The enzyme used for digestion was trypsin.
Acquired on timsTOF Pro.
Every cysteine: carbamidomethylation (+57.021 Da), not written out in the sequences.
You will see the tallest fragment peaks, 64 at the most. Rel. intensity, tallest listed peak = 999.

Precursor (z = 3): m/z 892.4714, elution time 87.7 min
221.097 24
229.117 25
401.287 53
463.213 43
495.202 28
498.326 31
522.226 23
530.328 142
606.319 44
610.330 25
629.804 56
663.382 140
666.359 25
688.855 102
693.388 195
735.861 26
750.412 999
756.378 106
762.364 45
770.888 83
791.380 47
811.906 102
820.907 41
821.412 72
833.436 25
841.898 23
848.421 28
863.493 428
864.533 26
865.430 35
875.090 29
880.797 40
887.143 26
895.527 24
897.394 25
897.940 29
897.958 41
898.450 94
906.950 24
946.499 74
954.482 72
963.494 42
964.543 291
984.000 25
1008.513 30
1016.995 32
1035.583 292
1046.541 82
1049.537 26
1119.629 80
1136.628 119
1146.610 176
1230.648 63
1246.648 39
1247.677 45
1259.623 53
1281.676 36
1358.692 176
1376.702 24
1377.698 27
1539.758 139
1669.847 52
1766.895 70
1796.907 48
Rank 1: LAVELHPTGEVTEYTATIGYELLR 99%
Elemental formula: C121H191N29O39
Theoretical neutral mass: 2674.3854 Da
Mass error: +2.6 ppm
Matched intensity: 69%
Backbone bonds with an ion: 11 of 23
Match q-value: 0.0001
Source protein: Apolipoprotein Bb, tandem duplicate 1 (APOB, A0A674EIG2)
Observed mass: 2674.392 Da
Order not fixed by the main ion series: L1-H6, P7-V11, T12-E13, L22-R24
Ions assigned:
y6 750.41
y7 863.49
y9 1035.58
y8 964.54
y5 693.39
b11 1146.61
b13-H2O 1358.69
y4 530.33
b6 663.38
b14 1539.76
y10 1136.63
b15-H2O^2+ 811.91
b13^2+ 688.86
b15^2+ 13C 821.41
b18-H2O^2+ 954.48
y3 401.29
y16-H2O 1796.91
b18^2+ 963.49
b15^2+ 820.91
b17-H2O^2+ 897.96
b13 13C 1377.70
VE internal 229.12
b17^2+ 906.95
b13 1376.70